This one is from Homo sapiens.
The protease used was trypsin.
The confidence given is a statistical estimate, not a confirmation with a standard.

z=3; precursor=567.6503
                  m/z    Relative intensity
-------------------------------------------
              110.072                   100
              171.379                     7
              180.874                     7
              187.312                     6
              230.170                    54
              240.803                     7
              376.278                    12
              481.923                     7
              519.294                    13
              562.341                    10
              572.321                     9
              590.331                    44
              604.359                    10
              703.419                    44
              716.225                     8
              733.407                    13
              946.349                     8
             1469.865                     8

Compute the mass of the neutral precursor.
First m/z − 1.00728, then × 3: 1699.929 Da.

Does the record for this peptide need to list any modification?
Yes, specifically a TMT 6/10/11-plex tag on the N-terminus and a TMT 6/10/11-plex tag on K11.

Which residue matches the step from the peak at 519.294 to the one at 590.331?
The residue matching the gap of 71.037 is alanine (A), residue mass 71.037.

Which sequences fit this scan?
(+229.16)-STTALHQENNK(+229.16) [0.99]

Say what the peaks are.
376.28 -> y1 | 604.36 -> y3 | 733.41 -> y4 | 519.29 -> b3 | 590.33 -> b4 | 703.42 -> b5 | 572.32 -> b4-H2O | 562.34 -> a4 | 110.07 -> imm. H | 230.17 -> intact tag

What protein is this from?
Filamin A-interacting protein 1-like (FILIP1L, Q4L180), residues 614 to 624.

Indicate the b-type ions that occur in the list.
b3, b4 and b5.

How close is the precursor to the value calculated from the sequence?
The theoretical m/z is 567.6492, which gives an error of +1.9 ppm.